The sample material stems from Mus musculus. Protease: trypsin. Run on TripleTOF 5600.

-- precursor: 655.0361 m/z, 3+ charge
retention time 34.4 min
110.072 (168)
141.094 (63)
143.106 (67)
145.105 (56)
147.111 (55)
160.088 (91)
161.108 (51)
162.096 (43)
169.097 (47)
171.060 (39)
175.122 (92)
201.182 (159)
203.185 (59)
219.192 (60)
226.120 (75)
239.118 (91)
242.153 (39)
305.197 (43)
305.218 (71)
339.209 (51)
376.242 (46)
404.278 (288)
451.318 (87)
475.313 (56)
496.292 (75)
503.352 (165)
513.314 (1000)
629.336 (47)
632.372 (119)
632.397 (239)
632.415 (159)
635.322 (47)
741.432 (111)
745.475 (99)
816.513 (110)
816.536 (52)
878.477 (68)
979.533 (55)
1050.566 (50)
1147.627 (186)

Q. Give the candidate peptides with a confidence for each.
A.
- [iTRAQ8plex]-VVEIAPATHLDPQLR 0.90

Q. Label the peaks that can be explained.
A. 110.072 immonium H; 169.097 int. AP; 175.122 y1; 226.120 int. PQ; 404.278 b1; 496.292 y4-NH3; 503.352 b2; 513.314 y4; 632.397 b3; 741.432 y6; 745.475 b4; 816.513 b5; 878.477 y7; 979.533 y8; 1050.566 y9; 1147.627 y10